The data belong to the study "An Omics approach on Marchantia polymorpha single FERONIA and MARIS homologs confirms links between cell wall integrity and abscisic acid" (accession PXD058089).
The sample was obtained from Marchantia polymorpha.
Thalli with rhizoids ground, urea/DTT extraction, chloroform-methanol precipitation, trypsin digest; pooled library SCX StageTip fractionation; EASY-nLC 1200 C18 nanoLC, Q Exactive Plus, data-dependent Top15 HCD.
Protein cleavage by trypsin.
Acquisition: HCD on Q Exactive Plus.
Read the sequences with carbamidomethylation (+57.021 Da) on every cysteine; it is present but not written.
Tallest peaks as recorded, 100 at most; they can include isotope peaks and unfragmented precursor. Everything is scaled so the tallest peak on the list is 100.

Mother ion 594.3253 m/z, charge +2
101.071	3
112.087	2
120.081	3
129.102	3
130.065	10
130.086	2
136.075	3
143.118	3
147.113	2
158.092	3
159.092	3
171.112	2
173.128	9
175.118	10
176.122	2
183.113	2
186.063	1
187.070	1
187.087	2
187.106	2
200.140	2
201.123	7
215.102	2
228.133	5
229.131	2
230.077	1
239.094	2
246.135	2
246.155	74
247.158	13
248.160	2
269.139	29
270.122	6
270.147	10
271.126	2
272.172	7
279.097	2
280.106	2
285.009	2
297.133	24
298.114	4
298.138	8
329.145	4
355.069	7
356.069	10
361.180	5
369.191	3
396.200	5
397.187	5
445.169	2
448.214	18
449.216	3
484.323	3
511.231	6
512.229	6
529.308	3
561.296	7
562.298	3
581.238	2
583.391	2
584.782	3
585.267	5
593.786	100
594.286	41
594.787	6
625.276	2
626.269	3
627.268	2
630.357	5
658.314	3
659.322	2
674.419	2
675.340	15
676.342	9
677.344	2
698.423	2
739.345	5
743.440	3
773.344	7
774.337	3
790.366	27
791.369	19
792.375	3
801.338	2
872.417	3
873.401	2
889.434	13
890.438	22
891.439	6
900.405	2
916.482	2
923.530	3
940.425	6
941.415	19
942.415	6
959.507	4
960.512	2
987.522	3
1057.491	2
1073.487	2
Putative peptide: TVAAM(ox)DVLVPR
Reliability: 90%
Chemical formula: C51H90N14O16S
Precursor error: -1.6 ppm
Share of listed intensity explained: 8%
Backbone bonds with an ion: 6 of 10
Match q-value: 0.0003
Order not shown by the fragments: T1-V2, A3-M5, L8-V9
Fragment ions: [(175.118, "y1"), (173.128, "a2"), (201.123, "b2"), (272.172, "y2"), (158.092, "y1-NH3"), (987.522, "y9"), (923.530, "y9-CH4SO"), (484.323, "y4"), (916.482, "b9"), (698.423, "y6"), (583.391, "y5"), (183.113, "b2-H2O"), (112.087, "imm(R-NH3)"), (176.122, "y1 iso1")]
Another precursor seems to contribute: LNSELTGSIPR (2+, m/z 593.83): b2 228.133, y5 529.308, y6 630.357, y7 743.440, y9 959.507